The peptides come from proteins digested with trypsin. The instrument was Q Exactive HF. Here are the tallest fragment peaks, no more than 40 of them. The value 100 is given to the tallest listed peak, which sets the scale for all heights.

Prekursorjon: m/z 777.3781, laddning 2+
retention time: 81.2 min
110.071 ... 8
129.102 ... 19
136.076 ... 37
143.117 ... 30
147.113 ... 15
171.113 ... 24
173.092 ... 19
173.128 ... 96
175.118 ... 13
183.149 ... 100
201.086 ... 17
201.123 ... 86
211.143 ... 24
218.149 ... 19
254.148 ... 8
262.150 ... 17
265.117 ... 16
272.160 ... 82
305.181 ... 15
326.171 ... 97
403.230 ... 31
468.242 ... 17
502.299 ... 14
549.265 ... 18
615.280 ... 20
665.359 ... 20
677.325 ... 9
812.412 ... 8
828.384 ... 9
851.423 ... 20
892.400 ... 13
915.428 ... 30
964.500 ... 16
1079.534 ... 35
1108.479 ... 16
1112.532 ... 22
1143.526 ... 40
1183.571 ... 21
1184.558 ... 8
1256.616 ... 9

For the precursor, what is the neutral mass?
Result 1552.742 Da; calc: (m/z − 1.00728) × 2.

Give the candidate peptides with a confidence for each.
1. EAPIDLSNVM[Oxidation]YSAK (99%)

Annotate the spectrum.
129.102 (y_1-H2O) | 136.076 (imm(Y)) | 147.113 (y_1) | 173.092 (a_2) | 201.086 (b_2) | 201.123 (y_2-NH3) | 218.149 (y_2) | 305.181 (y_3) | 326.171 (PID internal) | 468.242 (y_4) | 615.280 (y_5) | 677.325 (y_12²⁺) | 828.384 (y_7) | 851.423 (y_8-CH4SO) | 915.428 (y_8) | 964.500 (y_9-CH4SO) | 1079.534 (y_10-CH4SO) | 1143.526 (y_10) | 1256.616 (y_11)

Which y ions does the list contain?
y1, y2, y3, y4, y5, y7, y8, y10, y11 and y12.

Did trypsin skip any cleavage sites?
Zero missed sites.

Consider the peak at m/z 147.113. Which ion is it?
It is y_1 at m/z 147.113: the last residue (K), charge 1+.

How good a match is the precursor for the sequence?
The m/z calculates to 777.3794, so the error is -1.7 ppm.